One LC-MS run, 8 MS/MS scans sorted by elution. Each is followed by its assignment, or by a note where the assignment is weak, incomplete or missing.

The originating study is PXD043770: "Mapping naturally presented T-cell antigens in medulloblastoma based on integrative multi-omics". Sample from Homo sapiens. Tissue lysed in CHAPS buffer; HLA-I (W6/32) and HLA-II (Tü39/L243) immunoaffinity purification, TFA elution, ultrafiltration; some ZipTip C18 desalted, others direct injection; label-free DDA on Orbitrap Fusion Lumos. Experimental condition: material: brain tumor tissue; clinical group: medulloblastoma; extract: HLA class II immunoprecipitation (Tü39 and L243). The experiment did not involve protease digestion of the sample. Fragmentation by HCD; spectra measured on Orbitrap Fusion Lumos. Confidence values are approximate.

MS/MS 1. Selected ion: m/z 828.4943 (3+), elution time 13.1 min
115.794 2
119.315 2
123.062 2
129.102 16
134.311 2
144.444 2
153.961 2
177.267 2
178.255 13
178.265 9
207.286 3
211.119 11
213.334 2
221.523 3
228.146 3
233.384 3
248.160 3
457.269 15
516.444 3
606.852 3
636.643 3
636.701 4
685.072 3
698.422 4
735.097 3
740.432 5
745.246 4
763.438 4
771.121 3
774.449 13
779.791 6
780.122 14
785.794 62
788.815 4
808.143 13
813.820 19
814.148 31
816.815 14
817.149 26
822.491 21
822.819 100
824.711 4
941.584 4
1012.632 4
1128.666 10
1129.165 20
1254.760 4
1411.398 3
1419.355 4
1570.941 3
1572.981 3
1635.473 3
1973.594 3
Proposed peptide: ARTKQTARKSTGGKAPRKQLATK
Chance of being right: 90%
Next best: nothing close
Assigned peaks:
| m/z | ion |
|---|---|
| 129.102 | y1-H2O+ |
| 211.119 | b2-NH3+ |
| 228.146 | b2+ |
| 248.160 | y2+ |
| 457.269 | b8++ |
| 606.852 | b11-NH3++ |
| 763.438 | b15-NH3++ |
| 822.491 | parent-H2O+++ |
| 822.819 | parent-NH3+++ |
| 941.584 | y8+ |
| 1012.632 | y9+ |
| 1128.666 | b10+ |
| 1254.760 | y12+ |
| 1570.941 | y15+ |

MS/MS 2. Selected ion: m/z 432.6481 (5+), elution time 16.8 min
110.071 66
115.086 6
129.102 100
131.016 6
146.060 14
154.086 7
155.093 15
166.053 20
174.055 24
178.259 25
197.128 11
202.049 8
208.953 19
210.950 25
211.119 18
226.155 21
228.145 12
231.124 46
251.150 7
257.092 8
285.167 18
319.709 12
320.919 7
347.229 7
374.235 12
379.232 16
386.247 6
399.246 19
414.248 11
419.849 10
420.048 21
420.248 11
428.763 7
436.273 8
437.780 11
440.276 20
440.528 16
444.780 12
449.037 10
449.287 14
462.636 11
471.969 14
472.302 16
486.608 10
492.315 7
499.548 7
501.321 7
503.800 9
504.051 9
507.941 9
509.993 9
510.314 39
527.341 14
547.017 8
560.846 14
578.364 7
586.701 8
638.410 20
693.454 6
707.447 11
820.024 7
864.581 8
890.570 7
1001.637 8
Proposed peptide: no reliable match

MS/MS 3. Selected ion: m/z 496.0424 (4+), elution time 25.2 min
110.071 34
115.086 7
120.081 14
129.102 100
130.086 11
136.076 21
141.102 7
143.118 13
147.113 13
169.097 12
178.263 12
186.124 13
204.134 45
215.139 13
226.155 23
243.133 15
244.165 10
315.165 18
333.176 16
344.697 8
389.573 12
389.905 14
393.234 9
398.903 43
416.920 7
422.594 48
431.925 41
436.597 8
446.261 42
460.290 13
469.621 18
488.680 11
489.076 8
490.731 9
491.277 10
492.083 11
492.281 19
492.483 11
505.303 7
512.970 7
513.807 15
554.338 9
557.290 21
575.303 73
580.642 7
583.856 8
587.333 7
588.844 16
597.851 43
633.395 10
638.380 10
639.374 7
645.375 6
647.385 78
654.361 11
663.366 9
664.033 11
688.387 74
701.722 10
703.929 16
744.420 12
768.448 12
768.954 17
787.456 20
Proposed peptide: SPKRATKKEPAVLELEGK
Chance of being right: 90%
Next best: nothing close
Assigned peaks:
| m/z | ion |
|---|---|
| 129.102 | y1-H2O+ |
| 130.086 | y1-NH3+ |
| 141.102 | int PA-CO |
| 147.113 | y1+ |
| 169.097 | int PA |
| 186.124 | y2-H2O+ |
| 204.134 | y2+ |
| 215.139 | int LE-CO |
| 226.155 | int PK |
| 243.133 | int LE |
| 315.165 | y3-H2O+ |
| 333.176 | y3+ |
| 344.697 | y6++ |
| 398.903 | b11+++ |
| 431.925 | b12+++ |
| 446.261 | y4+ |
| 469.621 | b13+++ |
| 513.807 | b9++ |
| 554.338 | int PKRAT |
| 557.290 | y5-H2O+ |
| 575.303 | y5+ |
| 588.844 | b11-H2O++ |
| 597.851 | b11++ |
| 638.380 | b12-H2O++ |
| 647.385 | b12++ |
| 688.387 | y6+ |
| 703.929 | b13++ |
| 768.448 | b14++ |
| 768.954 | b14++ M+1 |
| 787.456 | y7+ |

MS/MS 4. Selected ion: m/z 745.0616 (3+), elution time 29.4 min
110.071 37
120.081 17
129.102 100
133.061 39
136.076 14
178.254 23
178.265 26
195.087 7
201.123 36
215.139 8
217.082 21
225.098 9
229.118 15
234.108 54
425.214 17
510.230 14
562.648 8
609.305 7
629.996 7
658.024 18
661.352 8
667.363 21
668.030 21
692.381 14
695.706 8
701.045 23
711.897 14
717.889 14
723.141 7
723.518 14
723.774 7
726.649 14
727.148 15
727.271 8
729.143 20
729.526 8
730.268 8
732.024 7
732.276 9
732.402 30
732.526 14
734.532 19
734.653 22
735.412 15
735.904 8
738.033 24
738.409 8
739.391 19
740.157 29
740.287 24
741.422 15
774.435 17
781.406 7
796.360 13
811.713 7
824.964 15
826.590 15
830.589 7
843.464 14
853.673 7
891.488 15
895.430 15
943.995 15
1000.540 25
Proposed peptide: DLSHGSAQVKGHGKKVADALTN
Chance of being right: 90%
Next best: nothing close
Assigned peaks:
| m/z | ion |
|---|---|
| 110.071 | imm(H) |
| 133.061 | y1+ |
| 201.123 | a2+ |
| 217.082 | y2-NH3+ |
| 229.118 | b2+ |
| 234.108 | y2+ |
| 510.230 | b5+ |
| 609.305 | b12++ |
| 739.391 | parent-NH3+++ |
| 774.435 | y15-H2O++ |
| 796.360 | b8+ |
| 895.430 | b9+ |
| 943.995 | b19++ |
| 1000.540 | b20++ |

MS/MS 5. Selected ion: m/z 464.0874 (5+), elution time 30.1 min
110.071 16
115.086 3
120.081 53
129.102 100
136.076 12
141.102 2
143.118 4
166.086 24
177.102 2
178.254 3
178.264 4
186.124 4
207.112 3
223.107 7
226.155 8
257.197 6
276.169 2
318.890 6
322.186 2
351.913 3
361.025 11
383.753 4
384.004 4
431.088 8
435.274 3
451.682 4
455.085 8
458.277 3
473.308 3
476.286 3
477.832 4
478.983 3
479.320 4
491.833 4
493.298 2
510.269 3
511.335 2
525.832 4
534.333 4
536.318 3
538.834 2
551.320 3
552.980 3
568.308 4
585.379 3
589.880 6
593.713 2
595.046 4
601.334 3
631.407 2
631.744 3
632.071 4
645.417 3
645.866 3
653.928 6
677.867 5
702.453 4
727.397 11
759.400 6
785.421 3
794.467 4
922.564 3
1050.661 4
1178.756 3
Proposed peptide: PKKKKKRFSFKKSFKLSGF
Chance of being right: 90%
Next best: nothing close
Assigned peaks:
| m/z | ion |
|---|---|
| 120.081 | imm(F) |
| 166.086 | y1+ |
| 223.107 | y2+ |
| 226.155 | b2+ |
| 476.286 | int SFKL |
| 510.269 | int FSFK |
| 511.335 | b12+++ |
| 551.320 | y5+ |
| 632.071 | b15+++ |
| 702.453 | b11++ |
| 785.421 | y7+ |

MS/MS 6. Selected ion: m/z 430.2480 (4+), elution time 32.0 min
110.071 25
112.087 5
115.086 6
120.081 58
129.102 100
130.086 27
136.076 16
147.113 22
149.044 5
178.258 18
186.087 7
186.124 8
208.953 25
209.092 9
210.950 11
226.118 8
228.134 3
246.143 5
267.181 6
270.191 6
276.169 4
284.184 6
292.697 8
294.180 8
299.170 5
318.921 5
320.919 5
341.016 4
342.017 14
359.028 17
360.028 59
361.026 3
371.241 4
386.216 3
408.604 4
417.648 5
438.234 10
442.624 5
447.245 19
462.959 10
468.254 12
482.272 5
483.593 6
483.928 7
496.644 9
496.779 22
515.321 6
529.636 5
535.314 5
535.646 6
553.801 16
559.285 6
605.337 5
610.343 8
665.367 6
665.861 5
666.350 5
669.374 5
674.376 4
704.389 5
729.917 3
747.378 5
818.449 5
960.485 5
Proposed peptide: NKKQINVARLDGSFK
Chance of being right: 99%
Next best: nothing close
Assigned peaks:
| m/z | ion |
|---|---|
| 112.087 | imm(R-NH3) |
| 120.081 | imm(F) |
| 129.102 | y1-H2O+ |
| 130.086 | y1-NH3+ |
| 147.113 | y1+ |
| 186.124 | b3++ |
| 226.118 | b2-NH3+ |
| 276.169 | y2-H2O+ |
| 294.180 | y2+ |
| 371.241 | b3+ |
| 438.234 | y4+ |
| 447.245 | y8++ |
| 482.272 | b4-NH3+ |
| 496.779 | y9++ |
| 535.314 | y14+++ |
| 535.646 | y14+++ M+1 |
| 553.801 | y10++ |
| 610.343 | y11++ |
| 665.367 | y12-H2O++ |
| 665.861 | y12-NH3++ |
| 666.350 | y6+ |
| 674.376 | y12++ |
| 704.389 | b13-NH3++ |

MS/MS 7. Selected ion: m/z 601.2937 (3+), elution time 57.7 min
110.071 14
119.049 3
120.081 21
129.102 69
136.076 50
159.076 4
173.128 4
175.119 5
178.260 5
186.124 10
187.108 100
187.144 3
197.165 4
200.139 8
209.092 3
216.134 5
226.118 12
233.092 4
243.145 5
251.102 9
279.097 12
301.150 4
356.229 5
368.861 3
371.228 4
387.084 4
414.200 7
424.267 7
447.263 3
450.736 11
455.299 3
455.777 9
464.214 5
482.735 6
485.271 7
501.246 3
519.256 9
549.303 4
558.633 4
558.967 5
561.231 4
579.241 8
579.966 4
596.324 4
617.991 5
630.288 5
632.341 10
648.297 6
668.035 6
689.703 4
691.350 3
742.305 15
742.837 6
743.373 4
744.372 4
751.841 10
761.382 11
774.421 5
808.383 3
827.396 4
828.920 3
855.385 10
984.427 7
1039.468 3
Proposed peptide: YDGKDYIEFNKEIPA
Chance of being right: 99%
Next best: nothing close
Assigned peaks:
| m/z | ion |
|---|---|
| 120.081 | imm(F) |
| 136.076 | imm(Y) |
| 186.124 | int GK |
| 187.108 | y2+ |
| 243.145 | int NK |
| 251.102 | a2+ |
| 279.097 | b2+ |
| 301.150 | int DGK |
| 371.228 | int KEI |
| 464.214 | b4+ |
| 485.271 | int NKEI |
| 519.256 | int EFNK |
| 561.231 | b5-H2O+ |
| 579.241 | b5+ |
| 742.305 | b6+ |
| 742.837 | b12-H2O++ |
| 751.841 | b12++ |
| 808.383 | b13++ |
| 827.396 | a7+ |
| 855.385 | b7+ |
| 984.427 | b8+ |

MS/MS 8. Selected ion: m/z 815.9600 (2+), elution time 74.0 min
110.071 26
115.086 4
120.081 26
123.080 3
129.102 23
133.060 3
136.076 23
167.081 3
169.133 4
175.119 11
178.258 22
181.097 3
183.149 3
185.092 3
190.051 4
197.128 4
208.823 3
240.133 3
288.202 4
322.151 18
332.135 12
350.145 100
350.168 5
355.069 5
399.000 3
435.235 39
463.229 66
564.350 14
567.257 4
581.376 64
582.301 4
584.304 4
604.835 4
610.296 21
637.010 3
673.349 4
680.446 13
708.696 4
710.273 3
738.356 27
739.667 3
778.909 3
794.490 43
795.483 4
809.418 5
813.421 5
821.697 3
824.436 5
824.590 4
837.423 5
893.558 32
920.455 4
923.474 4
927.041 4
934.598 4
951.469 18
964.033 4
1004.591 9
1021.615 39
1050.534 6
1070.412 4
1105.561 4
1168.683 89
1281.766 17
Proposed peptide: [-17.0265]-QTHIFQVNVPPVIR
Chance of being right: 99%
Next best: nothing close
Assigned peaks:
| m/z | ion |
|---|---|
| 110.071 | imm(H) |
| 120.081 | imm(F) |
| 169.133 | int VP-CO |
| 175.119 | y1+ |
| 185.092 | a2+ |
| 197.128 | int VP |
| 288.202 | y2+ |
| 322.151 | a3+ |
| 332.135 | b3-H2O+ |
| 350.145 | b3+ |
| 435.235 | a4+ |
| 463.229 | b4+ |
| 564.350 | y5-NH3+ |
| 581.376 | y5+ |
| 582.301 | a5+ |
| 610.296 | b5+ |
| 680.446 | y6+ |
| 738.356 | b6+ |
| 794.490 | y7+ |
| 837.423 | b7+ |
| 893.558 | y8+ |
| 923.474 | a8+ |
| 951.469 | b8+ |
| 1004.591 | y9-NH3+ |
| 1021.615 | y9+ |
| 1050.534 | b9+ |
| 1168.683 | y10+ |
| 1281.766 | y11+ |